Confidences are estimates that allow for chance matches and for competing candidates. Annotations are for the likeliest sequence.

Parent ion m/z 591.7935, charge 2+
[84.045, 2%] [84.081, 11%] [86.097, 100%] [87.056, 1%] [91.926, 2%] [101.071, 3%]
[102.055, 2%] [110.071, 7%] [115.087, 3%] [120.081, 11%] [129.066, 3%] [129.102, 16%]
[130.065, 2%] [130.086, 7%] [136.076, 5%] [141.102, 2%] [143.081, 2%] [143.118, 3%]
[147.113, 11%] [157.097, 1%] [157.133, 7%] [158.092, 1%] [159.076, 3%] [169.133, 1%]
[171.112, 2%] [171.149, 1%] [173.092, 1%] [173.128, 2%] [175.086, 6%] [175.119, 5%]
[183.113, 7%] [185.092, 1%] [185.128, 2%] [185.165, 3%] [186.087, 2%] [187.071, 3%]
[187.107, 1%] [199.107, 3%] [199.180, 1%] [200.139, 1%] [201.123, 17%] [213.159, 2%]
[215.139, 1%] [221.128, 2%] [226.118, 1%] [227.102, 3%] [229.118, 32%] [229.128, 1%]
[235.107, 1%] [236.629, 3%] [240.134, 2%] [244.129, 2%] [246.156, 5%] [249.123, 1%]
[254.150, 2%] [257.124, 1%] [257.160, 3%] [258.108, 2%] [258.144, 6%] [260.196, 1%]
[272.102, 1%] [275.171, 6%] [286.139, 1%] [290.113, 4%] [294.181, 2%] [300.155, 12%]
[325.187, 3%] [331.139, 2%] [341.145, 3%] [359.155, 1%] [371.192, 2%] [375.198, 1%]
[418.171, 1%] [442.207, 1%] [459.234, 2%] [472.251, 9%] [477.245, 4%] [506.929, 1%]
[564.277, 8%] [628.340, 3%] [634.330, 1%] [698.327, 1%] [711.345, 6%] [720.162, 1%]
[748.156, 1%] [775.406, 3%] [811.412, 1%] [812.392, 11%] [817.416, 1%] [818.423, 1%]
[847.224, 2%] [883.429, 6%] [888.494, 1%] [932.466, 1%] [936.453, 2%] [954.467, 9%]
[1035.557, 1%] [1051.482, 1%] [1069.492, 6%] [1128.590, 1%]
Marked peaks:
| m/z | ion |
|---|---|
| 147.113 | y1 |
| 275.171 | y2 |
| 477.245 | y3 |
| 564.277 | y4 |
| 711.345 | y5 |
| 812.392 | y6 |
| 883.429 | y7 |
| 954.467 | y8 |
| 1069.492 | y9 |
| 229.118 | b2 |
| 300.155 | b3 |
| 371.192 | b4 |
| 129.102 | y1-H2O |
| 130.086 | y1-NH3 |
| 257.160 | y2-H2O |
| 258.144 | y2-NH3 |
| 459.234 | y3-H2O |
| 936.453 | y8-H2O |
| 1051.482 | y9-H2O |
| 201.123 | a2 |
| 115.087 | int(AA-CO) |
| 143.081 | int(AA) |
| 159.076 | int(DA-CO) |
| 173.092 | int(AT) |
| 187.071 | int(DA) |
| 221.128 | int(TF-CO) |
| 226.118 | int(AAT-H2O) |
| 235.107 | int(FS) |
| 244.129 | int(AAT) |
| 249.123 | int(TF) |
| 258.108 | int(DAA) |
| 272.102 | int(SW[+15.9949]-H2O) |
| 290.113 | int(SW[+15.9949]) |
| 331.139 | int(W[+15.9949]Q) |
| 359.155 | int(DAAT) |
| 418.171 | int(SW[+15.9949]Q) |
| 84.045 | imm. Q-NH3 |
| 84.081 | imm. K-NH3 |
| 86.097 | imm. L/I |
| 101.071 | imm. Q |
| 120.081 | imm. F |
Putative IDs: {"IDAATFSW[+15.9949]QK": 0.90}
Monoisotopic mass: 1181.5717 Da
Precursor error: +0.6 ppm
Share of listed intensity explained: 70%
Cleavages seen: 9 of 9
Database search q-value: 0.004
Species: Acetivibrio thermocellus
Observed mass: 1181.572 Da

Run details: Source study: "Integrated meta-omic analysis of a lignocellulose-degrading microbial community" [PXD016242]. Sample conditions: organism: SEM1b microbial consortium (Ruminiclostridium thermocellum, Coprothermobacter proteolyticus, Methanothermobacter thermautotrophicus and others); material: cells from culture; medium: spruce cellulose medium; time: 13 h. The enzyme used for digestion was trypsin. Mass spectrometer: Q Exactive. Fragmentation method: HCD.